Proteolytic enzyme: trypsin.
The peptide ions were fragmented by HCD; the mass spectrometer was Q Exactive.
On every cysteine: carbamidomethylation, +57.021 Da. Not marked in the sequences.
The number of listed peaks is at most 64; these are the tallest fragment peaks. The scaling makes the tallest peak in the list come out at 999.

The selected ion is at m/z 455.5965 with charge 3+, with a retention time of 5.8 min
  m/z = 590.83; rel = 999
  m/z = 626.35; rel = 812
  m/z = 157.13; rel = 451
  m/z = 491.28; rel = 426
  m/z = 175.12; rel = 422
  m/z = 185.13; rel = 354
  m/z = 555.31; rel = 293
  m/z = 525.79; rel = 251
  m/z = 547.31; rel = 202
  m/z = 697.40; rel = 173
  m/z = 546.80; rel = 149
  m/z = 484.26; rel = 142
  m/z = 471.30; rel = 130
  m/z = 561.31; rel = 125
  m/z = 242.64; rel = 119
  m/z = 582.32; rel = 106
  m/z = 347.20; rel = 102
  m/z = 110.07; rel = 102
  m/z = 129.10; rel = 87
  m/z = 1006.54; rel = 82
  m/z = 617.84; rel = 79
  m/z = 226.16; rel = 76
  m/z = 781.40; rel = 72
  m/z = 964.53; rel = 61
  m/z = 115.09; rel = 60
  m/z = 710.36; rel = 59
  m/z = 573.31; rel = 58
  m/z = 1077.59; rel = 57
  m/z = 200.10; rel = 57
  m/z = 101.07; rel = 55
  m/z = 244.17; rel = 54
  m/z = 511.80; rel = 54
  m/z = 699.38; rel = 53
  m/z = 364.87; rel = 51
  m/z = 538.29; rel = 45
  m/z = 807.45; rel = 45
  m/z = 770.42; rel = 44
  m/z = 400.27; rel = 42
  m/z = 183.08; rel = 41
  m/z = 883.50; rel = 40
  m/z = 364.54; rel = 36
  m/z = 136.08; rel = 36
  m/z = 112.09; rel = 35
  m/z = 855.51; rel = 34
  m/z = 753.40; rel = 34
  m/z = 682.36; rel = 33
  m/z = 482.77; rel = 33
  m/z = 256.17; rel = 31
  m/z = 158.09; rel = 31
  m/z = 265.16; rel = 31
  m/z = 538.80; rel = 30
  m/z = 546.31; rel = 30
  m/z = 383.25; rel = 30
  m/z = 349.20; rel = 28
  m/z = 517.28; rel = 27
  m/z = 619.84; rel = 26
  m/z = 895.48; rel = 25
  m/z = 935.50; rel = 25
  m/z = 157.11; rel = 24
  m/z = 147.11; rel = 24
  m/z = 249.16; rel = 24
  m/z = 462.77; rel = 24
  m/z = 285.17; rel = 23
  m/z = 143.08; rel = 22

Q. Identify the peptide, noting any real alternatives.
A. {"LAAQGARPEAPKR": 0.99}

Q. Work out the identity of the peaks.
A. 101.07: immonium Q; 112.09: immonium R-NH3; 115.09: int. AA-CO; 143.08: int. AA; 157.11: y1-H2O; 157.13: a2; 158.09: y1-NH3; 175.12: y1; 185.13: b2; 200.10: int. AQ; 226.16: int. PK; 256.17: b3; 285.17: int. GAR; 349.20: y6++; 400.27: y3; 462.77: y8++; 471.30: y4; 482.77: y9-NH3++; 491.28: y9++; 546.31: y10-H2O++; 546.80: y10-NH3++; 555.31: y10++; 582.32: y11-NH3++; 590.83: y11++; 617.84: y12-NH3++; 626.35: y12++; 697.40: y6; 964.53: y9-NH3

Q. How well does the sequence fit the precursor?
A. Computed m/z 455.5968, giving -0.6 ppm error.

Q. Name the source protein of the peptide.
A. Prolyl hydroxylase EGLN2 (EGLN2, Q96KS0), residues 107 to 119.

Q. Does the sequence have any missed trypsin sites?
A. missed=1; after K12.

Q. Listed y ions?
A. y1, y3, y4, y6, y8, y9, y10, y11 and y12.